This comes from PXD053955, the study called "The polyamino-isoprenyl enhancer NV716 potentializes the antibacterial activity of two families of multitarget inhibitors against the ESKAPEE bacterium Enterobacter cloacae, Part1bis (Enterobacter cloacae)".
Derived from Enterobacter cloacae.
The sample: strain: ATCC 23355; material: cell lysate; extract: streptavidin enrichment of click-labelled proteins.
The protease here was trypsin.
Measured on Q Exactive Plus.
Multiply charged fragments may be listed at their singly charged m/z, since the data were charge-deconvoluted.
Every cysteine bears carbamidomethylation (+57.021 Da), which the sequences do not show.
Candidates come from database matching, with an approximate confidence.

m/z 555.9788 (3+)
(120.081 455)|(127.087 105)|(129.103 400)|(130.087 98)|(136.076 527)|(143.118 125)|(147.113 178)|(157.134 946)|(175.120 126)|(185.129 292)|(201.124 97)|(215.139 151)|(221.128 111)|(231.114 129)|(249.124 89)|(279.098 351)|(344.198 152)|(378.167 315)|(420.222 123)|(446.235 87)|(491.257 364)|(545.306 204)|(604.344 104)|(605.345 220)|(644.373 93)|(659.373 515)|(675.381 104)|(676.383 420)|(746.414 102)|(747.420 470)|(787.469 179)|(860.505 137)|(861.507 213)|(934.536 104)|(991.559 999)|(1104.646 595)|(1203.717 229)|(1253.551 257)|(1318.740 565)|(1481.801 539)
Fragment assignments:
147.113 y1 +K
659.373 y6
787.469 y7 +K
934.536 y8 +F
991.559 y9 +G
1104.646 y10 +I
1203.717 y11 +V
1318.740 y12 +D
1481.801 y13 +Y
185.129 b2 +AL
129.103 y1-H2O
130.087 y1-NH3
157.134 a2
279.098 YD internal
378.167 YDV internal
120.081 immonium F
136.076 immonium Y
Best candidate: ALYDVIGFKPQTSVK (confidence 0.99)
Mods: none | Chemical formula: C78H124N18O22 | Error: +0.5 ppm | Backbone bonds with an ion: 9 of 14 | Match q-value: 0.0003